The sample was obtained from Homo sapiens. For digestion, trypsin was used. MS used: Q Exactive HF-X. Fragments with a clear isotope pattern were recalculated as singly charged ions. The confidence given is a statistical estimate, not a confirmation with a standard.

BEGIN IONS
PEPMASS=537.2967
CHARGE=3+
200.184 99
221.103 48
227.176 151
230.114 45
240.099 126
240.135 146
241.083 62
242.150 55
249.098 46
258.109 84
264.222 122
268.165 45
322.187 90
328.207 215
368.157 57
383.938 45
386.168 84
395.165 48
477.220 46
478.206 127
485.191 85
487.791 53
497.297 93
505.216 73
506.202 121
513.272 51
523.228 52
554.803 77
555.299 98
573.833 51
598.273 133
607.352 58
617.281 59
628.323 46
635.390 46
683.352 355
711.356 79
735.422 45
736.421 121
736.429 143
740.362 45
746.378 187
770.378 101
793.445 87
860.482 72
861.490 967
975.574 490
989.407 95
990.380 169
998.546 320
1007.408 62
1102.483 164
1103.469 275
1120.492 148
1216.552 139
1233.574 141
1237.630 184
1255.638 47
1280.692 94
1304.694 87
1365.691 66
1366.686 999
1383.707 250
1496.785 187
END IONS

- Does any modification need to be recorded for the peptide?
  Yes, record a SILAC label on K13.

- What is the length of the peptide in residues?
  Peptide length = 13 residues.

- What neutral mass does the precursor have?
  It comes to 1608.868 Da, via (m/z − 1.00728) × 3.

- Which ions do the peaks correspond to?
  264.222 is y2 +IK[Label:2H(4)]; 635.390 is y5 +EEL; 861.490 is y7 +PE; 998.546 is y8 +H; 1255.638 is y10 +EQ; 628.323 is y10++; 1383.707 is y11 +Q; 1496.785 is y12 +I; 227.176 is b2 +LI; 1233.574 is b10; 617.281 is b10++; 554.803 is y9-H2O++; 555.299 is y9-NH3++; 1237.630 is y10-H2O; 1365.691 is y11-H2O; 1366.686 is y11-NH3; 683.352 is y11-H2O++; 1216.552 is b10-NH3; 230.114 is internal-QE-CO; 240.099 is internal-QE-H2O; 242.150 is internal-IQ; 258.109 is internal-QE; 368.157 is internal-QEQ-H2O; 386.168 is internal-QEQ; 395.165 is internal-EQH; 485.191 is internal-PEEE; 523.228 is internal-QEQH; 598.273 is internal-PEEEL; 711.356 is internal-PEEELI

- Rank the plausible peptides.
  LIQEQHPEEELIK[Label:2H(4)]
Est. probability: 99%
Other contenders: none in contention